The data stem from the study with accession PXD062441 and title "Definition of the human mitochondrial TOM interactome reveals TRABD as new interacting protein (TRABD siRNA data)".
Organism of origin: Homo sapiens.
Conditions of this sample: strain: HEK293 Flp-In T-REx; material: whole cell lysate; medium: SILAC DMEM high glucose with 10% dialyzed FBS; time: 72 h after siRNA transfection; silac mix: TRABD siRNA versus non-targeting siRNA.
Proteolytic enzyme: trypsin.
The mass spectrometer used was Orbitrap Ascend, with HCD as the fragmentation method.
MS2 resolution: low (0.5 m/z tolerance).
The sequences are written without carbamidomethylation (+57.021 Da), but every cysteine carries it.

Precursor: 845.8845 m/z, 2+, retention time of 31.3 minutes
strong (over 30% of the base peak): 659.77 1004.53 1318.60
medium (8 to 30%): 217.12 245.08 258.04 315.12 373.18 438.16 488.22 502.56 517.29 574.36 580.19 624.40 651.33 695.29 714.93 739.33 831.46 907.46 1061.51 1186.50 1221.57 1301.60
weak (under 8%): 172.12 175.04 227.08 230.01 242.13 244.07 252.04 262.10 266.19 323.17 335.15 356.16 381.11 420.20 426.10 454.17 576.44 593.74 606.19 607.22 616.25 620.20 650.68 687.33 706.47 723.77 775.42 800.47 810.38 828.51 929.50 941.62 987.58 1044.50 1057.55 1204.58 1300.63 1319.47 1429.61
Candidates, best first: {"MLQPCGPPADK(+8)PEEN": "firm, 99%"}
Calculated monoisotopic mass: 1689.7582 Da | Error: -2.2 ppm | Matched intensity: 65% | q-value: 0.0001 | Source protein: Splicing factor 3B subunit 5 (SF3B5, Q9BWJ5) | Residues: 72-86 | Organism: Homo sapiens | Observed mass: 1689.754 Da
Marked peaks: 262.10 is y2 +EN, 488.22 is y4 +PE, 624.40 is y5 +K(+8), 739.33 is y6 +D, 810.38 is y7 +A, 907.46 is y8 +P, 454.17 is y8++, 1004.53 is y9 +P, 1061.51 is y10 +G, 1221.57 is y11 +C, 1318.60 is y12 +P, 659.77 is y12++, 723.77 is y13++ +Q, 373.18 is b3 +MLQ, 687.33 is b6 +PCG, 244.07 is y2-H2O, 607.22 is y5-NH3, 1044.50 is y10-NH3, 1204.58 is y11-NH3, 1301.60 is y12-NH3, 714.93 is y13-H2O++, 227.08 is b2-H2O, 356.16 is b3-NH3, 1186.50 is b11-NH3, 217.12 is a2, 245.08 is b2 or y2-NH3, 1319.47 is y12 isotope